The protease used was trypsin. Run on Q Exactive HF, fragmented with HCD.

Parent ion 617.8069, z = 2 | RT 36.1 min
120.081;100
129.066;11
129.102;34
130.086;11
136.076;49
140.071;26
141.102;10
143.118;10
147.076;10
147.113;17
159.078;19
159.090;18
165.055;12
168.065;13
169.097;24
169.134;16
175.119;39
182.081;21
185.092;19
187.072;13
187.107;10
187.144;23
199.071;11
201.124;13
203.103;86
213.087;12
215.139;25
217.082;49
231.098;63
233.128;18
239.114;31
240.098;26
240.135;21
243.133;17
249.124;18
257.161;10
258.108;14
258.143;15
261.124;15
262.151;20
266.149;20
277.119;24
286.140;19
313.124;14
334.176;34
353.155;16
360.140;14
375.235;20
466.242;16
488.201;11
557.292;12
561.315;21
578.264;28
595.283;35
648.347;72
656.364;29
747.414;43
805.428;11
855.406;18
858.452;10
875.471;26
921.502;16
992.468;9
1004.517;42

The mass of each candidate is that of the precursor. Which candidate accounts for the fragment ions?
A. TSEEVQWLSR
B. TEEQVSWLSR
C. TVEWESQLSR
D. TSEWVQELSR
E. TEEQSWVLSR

It's B: TEEQVSWLSR.

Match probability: 99%
Assignments:
imm. W: 159.090
y1: 175.119
a2: 203.103
b2-H2O: 213.087
b2: 231.098
y2: 262.151
b3: 360.140
y3: 375.235
b4: 488.201
y4: 561.315
y5: 648.347
y6: 747.414
y7-NH3: 858.452
y7: 875.471
y8: 1004.517